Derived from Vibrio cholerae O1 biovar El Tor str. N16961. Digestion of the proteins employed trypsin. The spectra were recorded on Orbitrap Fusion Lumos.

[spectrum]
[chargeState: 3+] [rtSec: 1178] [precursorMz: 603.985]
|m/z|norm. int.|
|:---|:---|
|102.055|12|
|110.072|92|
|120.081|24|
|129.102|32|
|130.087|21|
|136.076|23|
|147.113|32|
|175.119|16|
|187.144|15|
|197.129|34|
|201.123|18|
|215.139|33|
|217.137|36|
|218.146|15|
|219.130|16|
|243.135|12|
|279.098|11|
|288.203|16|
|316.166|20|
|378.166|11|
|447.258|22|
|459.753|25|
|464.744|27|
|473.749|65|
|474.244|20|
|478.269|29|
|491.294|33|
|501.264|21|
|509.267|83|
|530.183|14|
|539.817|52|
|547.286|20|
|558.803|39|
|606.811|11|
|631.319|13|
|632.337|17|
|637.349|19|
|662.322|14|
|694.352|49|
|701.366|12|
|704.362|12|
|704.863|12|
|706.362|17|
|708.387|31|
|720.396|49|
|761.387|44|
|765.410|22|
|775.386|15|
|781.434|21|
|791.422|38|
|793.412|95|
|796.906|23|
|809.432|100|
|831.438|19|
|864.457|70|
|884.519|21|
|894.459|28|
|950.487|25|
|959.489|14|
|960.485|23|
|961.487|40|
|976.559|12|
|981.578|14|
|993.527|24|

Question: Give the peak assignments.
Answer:
809.432 → b7
793.412 → y8
110.072 → imm H
509.267 → b9^2+
864.457 → y9
473.749 → b8^2+
694.352 → y7
761.387 → b14^2+
558.803 → b10^2+
791.422 → b7-H2O
129.102 → y1-H2O
147.113 → y1
708.387 → b6
464.744 → b8-H2O^2+
120.081 → b2-NH3^2+
796.906 → b15^2+
136.076 → imm Y
130.087 → y1-NH3
501.264 → y10^2+
781.434 → a7
547.286 → y6
637.349 → b5
201.123 → y2-NH3
632.337 → b11^2+
218.146 → y2
704.863 → b13^2+ iso1
704.362 → b13^2+

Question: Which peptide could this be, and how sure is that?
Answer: RVFAYATHAVFSGNAAK
Probability correct: 99%

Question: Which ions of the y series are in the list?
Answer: y1, y2, y6, y7, y8, y9 and y10.